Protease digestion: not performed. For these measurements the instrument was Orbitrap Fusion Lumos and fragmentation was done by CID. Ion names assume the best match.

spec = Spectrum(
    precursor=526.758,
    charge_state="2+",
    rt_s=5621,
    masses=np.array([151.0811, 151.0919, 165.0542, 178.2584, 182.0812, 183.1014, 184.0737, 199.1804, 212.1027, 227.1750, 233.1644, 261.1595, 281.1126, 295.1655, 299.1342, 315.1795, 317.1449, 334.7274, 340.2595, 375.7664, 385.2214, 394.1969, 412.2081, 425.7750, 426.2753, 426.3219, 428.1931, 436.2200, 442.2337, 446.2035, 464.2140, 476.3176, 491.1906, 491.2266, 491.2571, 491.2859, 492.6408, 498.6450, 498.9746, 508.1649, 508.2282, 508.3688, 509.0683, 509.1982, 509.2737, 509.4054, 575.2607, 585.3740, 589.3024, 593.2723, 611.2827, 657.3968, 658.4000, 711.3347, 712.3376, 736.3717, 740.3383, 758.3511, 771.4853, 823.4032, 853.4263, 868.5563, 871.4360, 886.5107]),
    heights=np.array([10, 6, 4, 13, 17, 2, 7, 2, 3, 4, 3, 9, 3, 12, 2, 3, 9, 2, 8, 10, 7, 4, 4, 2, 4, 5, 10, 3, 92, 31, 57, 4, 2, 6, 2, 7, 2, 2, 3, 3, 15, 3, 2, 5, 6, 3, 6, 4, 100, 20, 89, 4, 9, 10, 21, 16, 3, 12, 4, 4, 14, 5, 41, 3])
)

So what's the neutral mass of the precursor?
1051.501 Da = 2 × (m/z − 1.00728).

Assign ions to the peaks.
182.0812	y1
295.1655	y2
442.2337	y3
589.3024	y4
736.3717	y5
823.4032	y6
317.1449	b4
464.2140	b5
611.2827	b6
758.3511	b7
871.4360	b8
212.1027	b3-H2O
299.1342	b4-H2O
446.2035	b5-H2O
593.2723	b6-H2O
740.3383	b7-H2O
853.4263	b8-H2O
436.2200	a5
233.1644	int FL-CO
261.1595	int FL

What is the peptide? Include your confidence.
#1 GTASFFFLY: 0.99
Probably mixed in: LILPGYIDF [z=2] - b2 227.1750, y2 281.1126, b3 340.2595, y3 394.1969, b6 657.3968, y6 711.3347